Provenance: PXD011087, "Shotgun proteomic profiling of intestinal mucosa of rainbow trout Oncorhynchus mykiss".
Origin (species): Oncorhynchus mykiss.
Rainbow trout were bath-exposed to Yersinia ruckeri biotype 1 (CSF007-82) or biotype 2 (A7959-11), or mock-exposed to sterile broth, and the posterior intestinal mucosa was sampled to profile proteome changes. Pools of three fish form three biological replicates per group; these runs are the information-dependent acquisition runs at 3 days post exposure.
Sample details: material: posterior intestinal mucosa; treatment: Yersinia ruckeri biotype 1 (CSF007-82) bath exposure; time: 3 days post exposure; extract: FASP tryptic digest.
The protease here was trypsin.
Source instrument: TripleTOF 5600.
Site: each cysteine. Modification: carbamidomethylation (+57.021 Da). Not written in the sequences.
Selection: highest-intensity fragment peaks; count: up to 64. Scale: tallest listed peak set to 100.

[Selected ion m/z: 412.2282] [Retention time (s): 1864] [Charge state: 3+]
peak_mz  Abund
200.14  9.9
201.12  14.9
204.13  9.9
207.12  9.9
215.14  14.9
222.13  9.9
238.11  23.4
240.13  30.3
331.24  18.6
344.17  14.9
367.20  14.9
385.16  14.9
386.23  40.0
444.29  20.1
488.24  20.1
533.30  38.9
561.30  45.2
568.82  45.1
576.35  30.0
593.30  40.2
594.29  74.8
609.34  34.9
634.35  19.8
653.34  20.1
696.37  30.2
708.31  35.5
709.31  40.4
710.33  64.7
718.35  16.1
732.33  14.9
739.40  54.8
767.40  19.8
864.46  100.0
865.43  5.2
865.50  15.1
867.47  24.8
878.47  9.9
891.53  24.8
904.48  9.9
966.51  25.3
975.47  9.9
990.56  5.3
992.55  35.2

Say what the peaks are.
y8 864.46; y9 992.55; y5 609.34; y6 696.37; y7 767.40; y3 331.24; a2 215.14

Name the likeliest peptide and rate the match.
LEKPASYDAIK
P(correct): 0.99

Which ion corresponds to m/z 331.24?
For m/z 331.24, the assignment is y3: the last 3 residues (AIK), charge 1+.

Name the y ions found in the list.
y3, y5, y6, y7, y8 and y9.

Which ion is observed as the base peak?
For m/z 864.46, the assignment is y8: the last 8 residues (PASYDAIK), charge 1+.